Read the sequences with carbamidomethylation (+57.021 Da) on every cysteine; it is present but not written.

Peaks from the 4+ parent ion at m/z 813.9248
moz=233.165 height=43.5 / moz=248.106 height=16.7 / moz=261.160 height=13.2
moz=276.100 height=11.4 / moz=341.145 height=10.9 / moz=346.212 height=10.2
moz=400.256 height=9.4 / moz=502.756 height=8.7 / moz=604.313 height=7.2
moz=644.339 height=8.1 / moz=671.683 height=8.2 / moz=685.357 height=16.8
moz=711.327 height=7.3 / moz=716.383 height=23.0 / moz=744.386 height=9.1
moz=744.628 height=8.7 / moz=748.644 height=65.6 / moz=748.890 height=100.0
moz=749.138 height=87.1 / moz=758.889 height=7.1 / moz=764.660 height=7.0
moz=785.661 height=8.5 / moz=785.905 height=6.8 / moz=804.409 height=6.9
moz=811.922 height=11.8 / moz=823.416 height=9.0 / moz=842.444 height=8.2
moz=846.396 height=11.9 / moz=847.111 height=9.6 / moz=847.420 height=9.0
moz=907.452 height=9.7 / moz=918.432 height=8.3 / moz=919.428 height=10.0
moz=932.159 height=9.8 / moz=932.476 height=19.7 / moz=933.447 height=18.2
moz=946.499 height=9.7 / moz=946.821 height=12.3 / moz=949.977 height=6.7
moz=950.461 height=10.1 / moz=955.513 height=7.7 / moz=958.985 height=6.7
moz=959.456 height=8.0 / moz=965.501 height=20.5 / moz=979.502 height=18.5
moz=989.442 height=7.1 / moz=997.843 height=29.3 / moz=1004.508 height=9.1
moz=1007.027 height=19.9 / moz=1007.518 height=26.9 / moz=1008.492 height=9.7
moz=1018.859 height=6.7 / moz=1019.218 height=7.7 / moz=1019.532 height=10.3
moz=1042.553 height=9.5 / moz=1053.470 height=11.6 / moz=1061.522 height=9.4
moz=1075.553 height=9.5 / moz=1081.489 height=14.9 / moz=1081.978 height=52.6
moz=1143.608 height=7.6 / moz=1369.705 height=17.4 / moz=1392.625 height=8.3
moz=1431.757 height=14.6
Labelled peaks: 400.256 y4, 1042.553 y10, 1143.608 y11 +T, 1369.705 y13 +PE, 685.357 y13++, 758.889 y14++ +F, 1007.027 y19++, 671.683 y19+++, 1075.553 y20++ +H, 946.499 y26+++, 965.501 y27+++ +G, 997.843 y28+++ +P, 748.644 y28++++, 261.160 b2 +IF, 842.444 b8, 804.409 b22+++, 847.420 b23+++ +E, 949.977 y18-NH3++, 233.165 a2, 341.145 internal PGGE, 644.339 internal PKDGVF, 748.890 y28++++ iso1, 749.138 y28++++ iso2
Peptide candidates:
1. IFPGGEIQFLHPKDGVFPETSNEGRVPVGK isolated at M+1 80%
2. IFPGGEIQ(+0.98)FLHPKDGVFPETSNEGRVPVGK 5%
A deamidated peptide is hard to tell from a heavier isotope of the unmodified one.
Protein: Photosystem I reaction center subunit II (psaD, D1J785)
Position in protein: 86-115
Protein's organism: Ectocarpus siliculosus

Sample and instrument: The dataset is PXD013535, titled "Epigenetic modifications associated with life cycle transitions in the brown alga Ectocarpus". Taxon: Ectocarpus siliculosus. Conditions of this sample: strain: Ec32; material: histones from isolated nuclei; extract: acid-extracted histones, SDS-PAGE gel band, protease digest. Proteins were subjected to digestion with trypsin. Recorded with HCD fragmentation (instrument: Q Exactive HF-X).